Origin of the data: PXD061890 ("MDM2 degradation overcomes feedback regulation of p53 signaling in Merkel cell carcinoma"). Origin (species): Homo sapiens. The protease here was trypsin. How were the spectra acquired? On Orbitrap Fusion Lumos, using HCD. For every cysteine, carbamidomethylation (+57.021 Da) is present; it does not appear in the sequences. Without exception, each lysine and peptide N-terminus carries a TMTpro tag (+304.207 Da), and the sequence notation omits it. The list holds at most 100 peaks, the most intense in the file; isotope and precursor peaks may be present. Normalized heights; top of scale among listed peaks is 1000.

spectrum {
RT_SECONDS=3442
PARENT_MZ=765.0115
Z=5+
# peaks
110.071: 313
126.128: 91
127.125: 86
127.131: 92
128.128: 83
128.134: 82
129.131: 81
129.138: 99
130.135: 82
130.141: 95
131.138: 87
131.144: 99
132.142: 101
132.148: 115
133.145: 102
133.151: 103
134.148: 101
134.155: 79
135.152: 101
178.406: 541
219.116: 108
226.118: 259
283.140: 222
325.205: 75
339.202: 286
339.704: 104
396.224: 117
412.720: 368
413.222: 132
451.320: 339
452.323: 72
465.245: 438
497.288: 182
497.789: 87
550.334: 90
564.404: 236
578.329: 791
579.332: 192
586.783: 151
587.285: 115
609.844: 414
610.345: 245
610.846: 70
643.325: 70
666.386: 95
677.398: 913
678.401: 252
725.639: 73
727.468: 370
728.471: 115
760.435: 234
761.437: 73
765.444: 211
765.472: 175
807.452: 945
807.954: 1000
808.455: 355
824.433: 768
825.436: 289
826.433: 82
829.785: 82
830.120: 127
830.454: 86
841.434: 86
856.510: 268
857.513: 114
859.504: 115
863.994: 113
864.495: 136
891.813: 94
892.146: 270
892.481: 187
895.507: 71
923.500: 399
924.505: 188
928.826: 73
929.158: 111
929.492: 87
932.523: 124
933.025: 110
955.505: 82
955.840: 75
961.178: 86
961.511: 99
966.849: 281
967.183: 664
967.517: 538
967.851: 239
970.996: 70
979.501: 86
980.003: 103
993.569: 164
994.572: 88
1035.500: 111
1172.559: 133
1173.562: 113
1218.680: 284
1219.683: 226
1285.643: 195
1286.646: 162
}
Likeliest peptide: CIVM[Oxidation]VPQWGTHQTVHLPGQLPQHEYLK
How sure: 0.99
Modifications: oxidation on M4; Formula: C161[13C]14H272N42[15N]4O45S2; Theoretical neutral mass: 3820.0202 Da; Precursor error: +0.2 ppm; Intensity explained: 83%; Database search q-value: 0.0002; Protein match: Pre-mRNA-processing-splicing factor 8 (PRPF8, Q6P2Q9); Taxon: Homo sapiens; Neutral mass: 3820.021 Da
Peak identities:
ion	m/z
y1	451.320
y2	564.404
y3	727.468
y4	856.510
y5	993.569
y5++	497.288
y7	1218.680
y7++	609.844
y8++	666.386
y11++	807.452
y12++	863.994
y13++	932.523
y19+++	829.785
y20+++	891.813
y22+++	966.849
b1	465.245
b2	578.329
b3	677.398
b4	824.433
b5	923.500
b14++	979.501
b4-CH4SO	760.435
b5-CH4SO	859.504
b14-NH3++	970.996
a2	550.334
a5	895.507
int(PQ)	226.118
int(PGQ)	283.140
int(QLP)	339.202
int(LPGQ)	396.224
imm. H	110.071
reporter	126.128
reporter	127.125
reporter	127.131
reporter	128.128
reporter	128.134
reporter	129.131
reporter	129.138
reporter	130.135
reporter	130.141
reporter	131.138
reporter	131.144
reporter	132.142
reporter	132.148
reporter	133.145
reporter	133.151
reporter	134.148
reporter	134.155
reporter	135.152
y1 iso1	452.323
y5++ iso1	497.789
b2 iso1	579.332
y7++ iso1	610.345
y7++ iso2	610.846
b3 iso1	678.401
y3 iso1	728.471
b4-CH4SO iso1	761.437
y11++ iso1	807.954
y11++ iso2	808.455
b4 iso1	825.436
b4 iso2	826.433
y19+++ iso1	830.120
y19+++ iso2	830.454
y4 iso1	857.513
y12++ iso1	864.495
y20+++ iso1	892.146
y20+++ iso2	892.481
b5 iso1	924.505
y13++ iso1	933.025
y22+++ iso1	967.183
y22+++ iso2	967.517
y22+++ iso3	967.851
b14++ iso1	980.003
y5 iso1	994.572
y7 iso1	1219.683